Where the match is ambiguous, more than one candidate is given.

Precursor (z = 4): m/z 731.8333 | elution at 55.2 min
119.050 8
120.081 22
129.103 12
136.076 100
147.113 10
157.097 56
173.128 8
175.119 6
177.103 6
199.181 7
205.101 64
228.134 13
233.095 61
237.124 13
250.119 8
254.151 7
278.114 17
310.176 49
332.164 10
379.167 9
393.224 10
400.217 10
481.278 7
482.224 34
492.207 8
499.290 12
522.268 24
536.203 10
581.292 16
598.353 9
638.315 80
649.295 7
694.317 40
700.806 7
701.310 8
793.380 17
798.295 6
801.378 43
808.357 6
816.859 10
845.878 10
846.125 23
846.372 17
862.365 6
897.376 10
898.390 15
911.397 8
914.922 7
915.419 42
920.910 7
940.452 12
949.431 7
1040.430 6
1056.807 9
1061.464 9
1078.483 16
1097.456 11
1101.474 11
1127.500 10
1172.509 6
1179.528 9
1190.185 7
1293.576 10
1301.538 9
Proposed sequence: TMVGFGPEDDHFVAELTYNYGVGDYK, highly likely
Explained intensity: 62% | Backbone bonds with an ion: 12 of 25 | Source protein: Glyoxalase domain-containing protein 4 (GLOD4, Q9HC38) | Organism: Homo sapiens | Precursor neutral mass: 2923.304 Da
Interpreted peaks:
119.050 8 unknown
120.081 22 imm. F
129.103 12 y1-18
136.076 100 imm. Y
147.113 10 y1
157.097 56 int VG
173.128 8 unknown
175.119 6 unknown
177.103 6 unknown
199.181 7 unknown
205.101 64 a2
228.134 13 unknown
233.095 61 b2
237.124 13 unknown
250.119 8 int YN-28
254.151 7 unknown
278.114 17 int YN
310.176 49 y2
332.164 10 b3
379.167 9 unknown
393.224 10 unknown
400.217 10 unknown
481.278 7 unknown
482.224 34 y4
492.207 8 unknown
499.290 12 unknown
522.268 24 unknown
536.203 10 unknown
581.292 16 y5
598.353 9 unknown
638.315 80 y6
649.295 7 unknown
694.317 40 unknown
700.806 7 unknown
701.310 8 unknown
793.380 17 unknown
798.295 6 unknown
801.378 43 y7
808.357 6 unknown
816.859 10 b15(2+)
845.878 10 unknown
846.125 23 unknown
846.372 17 unknown
862.365 6 unknown
897.376 10 unknown
898.390 15 y8-17
911.397 8 unknown
914.922 7 b17-18(2+)
915.419 42 y8
920.910 7 unknown
940.452 12 unknown
949.431 7 unknown
1040.430 6 unknown
1056.807 9 unknown
1061.464 9 y9-17
1078.483 16 y9
1097.456 11 unknown
1101.474 11 unknown
1127.500 10 unknown
1172.509 6 b21(2+)
1179.528 9 y10
1190.185 7 unknown
1293.576 10 unknown
1301.538 9 unknown

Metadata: Sample origin: Homo sapiens. Protease for the digest: trypsin. Tandem mass spectra were obtained by HCD.